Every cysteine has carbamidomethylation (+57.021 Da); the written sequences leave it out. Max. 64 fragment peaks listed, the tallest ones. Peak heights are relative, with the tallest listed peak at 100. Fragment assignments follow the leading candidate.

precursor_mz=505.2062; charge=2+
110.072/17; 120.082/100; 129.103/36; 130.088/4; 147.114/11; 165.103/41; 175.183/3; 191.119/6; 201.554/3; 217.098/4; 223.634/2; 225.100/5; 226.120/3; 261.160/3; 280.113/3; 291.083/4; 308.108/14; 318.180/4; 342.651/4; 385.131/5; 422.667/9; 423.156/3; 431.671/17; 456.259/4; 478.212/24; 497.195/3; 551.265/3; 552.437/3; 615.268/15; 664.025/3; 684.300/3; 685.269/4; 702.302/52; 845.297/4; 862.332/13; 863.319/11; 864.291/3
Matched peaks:
147.11  y1 +K
261.16  y2 +N
318.18  y3 +G
478.21  y4 +C
615.27  y5 +H
702.30  y6 +S
862.33  y7 +C
431.67  y7^2+
308.11  b2 +FC
129.10  y1-18
130.09  y1-17
684.30  y6-18
685.27  y6-17
342.65  y6-18^2+
422.67  y7-18^2+
423.16  y7-17^2+
845.30  b7-18
280.11  a2
225.10  internal-SH
385.13  internal-CSH
110.07  H immonium
120.08  F immonium
Matches:
  FCSHCGNK | 99%
Formula: C40H60N14O13S2
Theoretical neutral mass: 1008.3906 Da
Mass error: +7.2 ppm
Intensity explained: 79%
Bonds covered: 7 of 7
Species: Homo sapiens
Residues whose order the peaks leave open: none

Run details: The origin of the sample is Homo sapiens. The fragmentation method was HCD.